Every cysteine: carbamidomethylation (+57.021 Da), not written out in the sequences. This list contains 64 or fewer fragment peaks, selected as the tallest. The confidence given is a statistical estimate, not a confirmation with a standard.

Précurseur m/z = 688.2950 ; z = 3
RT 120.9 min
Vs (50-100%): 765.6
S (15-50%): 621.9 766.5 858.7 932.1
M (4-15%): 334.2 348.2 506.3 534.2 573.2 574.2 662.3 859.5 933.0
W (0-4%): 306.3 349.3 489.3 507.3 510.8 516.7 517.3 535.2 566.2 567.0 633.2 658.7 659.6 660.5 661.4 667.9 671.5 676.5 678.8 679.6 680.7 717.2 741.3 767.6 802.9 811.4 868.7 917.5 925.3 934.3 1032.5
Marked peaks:
m/z 765.6: y13^2
m/z 932.1: y15^2
m/z 858.7: y14^2
m/z 621.9: y15^3
m/z 534.2: b4
m/z 506.3: a4
m/z 348.2: b3
m/z 535.2: b4 isotope
m/z 741.3: y7
m/z 717.2: y12^2
m/z 659.6: y11^2
Sequence: AEFWPDWDDCITHGGTR, good, 90%
Molecular formula: C91H123N25O29S
Calculated monoisotopic mass: 2061.8639 Da
Mass error: -0.4 ppm
Backbone bonds with an ion: 6 of 16
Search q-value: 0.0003

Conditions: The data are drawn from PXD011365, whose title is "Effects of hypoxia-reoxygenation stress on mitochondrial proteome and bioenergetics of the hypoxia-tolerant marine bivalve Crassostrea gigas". Origin (species): Magallana gigas. Conditions of this sample: material: gill mitochondria; extract: phosphoprotein-enriched mitochondrial proteins. Protein cleavage by trypsin. Precursors were fragmented using CID. Expect fragment mass errors of up to 0.5 m/z.